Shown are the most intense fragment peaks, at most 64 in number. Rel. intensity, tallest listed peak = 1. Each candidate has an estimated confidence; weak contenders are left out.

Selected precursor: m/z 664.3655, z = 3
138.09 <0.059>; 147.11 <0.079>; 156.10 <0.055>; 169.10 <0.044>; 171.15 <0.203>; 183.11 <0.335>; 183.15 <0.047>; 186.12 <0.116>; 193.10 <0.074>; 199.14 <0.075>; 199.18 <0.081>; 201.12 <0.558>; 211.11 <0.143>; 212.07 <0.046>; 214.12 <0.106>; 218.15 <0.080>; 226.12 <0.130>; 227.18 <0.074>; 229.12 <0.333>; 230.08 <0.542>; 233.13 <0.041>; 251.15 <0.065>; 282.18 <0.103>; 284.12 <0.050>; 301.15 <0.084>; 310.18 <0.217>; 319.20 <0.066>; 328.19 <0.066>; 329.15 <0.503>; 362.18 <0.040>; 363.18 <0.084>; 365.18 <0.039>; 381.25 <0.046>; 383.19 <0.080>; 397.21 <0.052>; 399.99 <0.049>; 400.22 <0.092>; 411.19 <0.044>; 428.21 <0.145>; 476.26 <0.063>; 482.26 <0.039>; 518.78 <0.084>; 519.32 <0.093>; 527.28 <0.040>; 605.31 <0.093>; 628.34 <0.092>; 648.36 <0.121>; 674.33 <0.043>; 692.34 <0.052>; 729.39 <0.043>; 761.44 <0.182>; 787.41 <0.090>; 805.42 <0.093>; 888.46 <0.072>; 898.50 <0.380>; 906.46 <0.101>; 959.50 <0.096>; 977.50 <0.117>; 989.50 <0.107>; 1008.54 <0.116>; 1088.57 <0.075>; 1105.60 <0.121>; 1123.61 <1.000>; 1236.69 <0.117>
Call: EVVVDNVIPQHLESLTAK
Estimated confidence: 99%
Modified residues: none | Monoisotopic mass: 1990.0735 Da | Error: +0.6 ppm | Cleavages seen: 10 of 17 | Order not shown by the fragments: E1-V2, V4-V7, P9-Q10, E13-L15
Interpreted peaks:
- 147.11: y1
- 171.15: int VV-CO
- 186.12: int NV-CO
- 199.14: int VV
- 201.12: a2
- 211.11: b2-H2O
- 214.12: int NV
- 218.15: y2
- 226.12: int PQ
- 229.12: b2
- 230.08: int DN
- 251.15: int HL
- 310.18: b3-H2O
- 319.20: y3
- 328.19: b3
- 329.15: int VDN
- 363.18: int PQH
- 428.21: int VVDN
- 476.26: int IPQH
- 605.31: int PQHLE
- 648.36: y6
- 692.34: int PQHLES
- 761.44: y7
- 898.50: y8
- 1105.60: y10-H2O
- 1123.61: y10
- 1236.69: y11

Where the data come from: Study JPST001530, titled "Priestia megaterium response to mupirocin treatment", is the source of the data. This sample is of Priestia megaterium NBRC 15308 = ATCC 14581 origin. The sample: strain: NBRC 15308 (ATCC 14581). Proteins were cut into peptides with trypsin. Analysis was carried out on Q Exactive.